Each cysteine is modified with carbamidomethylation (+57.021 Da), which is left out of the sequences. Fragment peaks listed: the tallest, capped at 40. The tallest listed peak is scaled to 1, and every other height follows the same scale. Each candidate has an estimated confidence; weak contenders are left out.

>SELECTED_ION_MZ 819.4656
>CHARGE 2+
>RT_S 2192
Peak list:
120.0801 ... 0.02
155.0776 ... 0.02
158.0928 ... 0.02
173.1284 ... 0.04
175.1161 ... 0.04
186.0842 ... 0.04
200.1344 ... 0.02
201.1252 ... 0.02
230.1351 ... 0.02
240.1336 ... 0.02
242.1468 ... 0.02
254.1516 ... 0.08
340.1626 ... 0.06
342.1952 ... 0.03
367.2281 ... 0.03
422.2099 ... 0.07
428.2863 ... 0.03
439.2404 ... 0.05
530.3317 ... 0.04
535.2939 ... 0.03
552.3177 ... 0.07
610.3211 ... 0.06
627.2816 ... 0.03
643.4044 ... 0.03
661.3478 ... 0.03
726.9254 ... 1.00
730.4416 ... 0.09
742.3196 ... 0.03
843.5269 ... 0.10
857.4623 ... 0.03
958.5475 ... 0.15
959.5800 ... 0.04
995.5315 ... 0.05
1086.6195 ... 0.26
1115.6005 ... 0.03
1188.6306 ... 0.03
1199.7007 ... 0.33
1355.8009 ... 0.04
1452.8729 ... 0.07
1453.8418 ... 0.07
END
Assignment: ANPGVLQDLSLEILR (firm, 99%)
Mass error: +1.1 ppm
Bond coverage: 11 of 14
Precursor neutral mass: 1636.917 Da
Labelled peaks: y1 = 175.1161, y4 = 530.3317, y5 = 643.4044, y6 = 730.4416, y7 = 843.5269, y8 = 958.5475, y9 = 1086.6195, y10 = 1199.7007, y12 = 1355.8009, y13^2+ = 726.9254, b2 = 186.0842, b4 = 340.1626, b6 = 552.3177, b10 = 995.5315, b5-17 = 422.2099, b6-17 = 535.2939, a2 = 158.0928, LS-28 internal = 173.1284, LS internal = 201.1252, PGV internal = 254.1516, PGVLQD internal = 610.3211

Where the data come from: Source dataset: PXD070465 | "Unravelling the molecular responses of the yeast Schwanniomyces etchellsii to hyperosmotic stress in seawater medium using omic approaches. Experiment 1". Recorded for this sample: organism: Schwanniomyces etchellsii; strain: CECT 11406; material: yeast cells. Peptides were produced with trypsin as the protease. These spectra were measured on TripleTOF 6600+.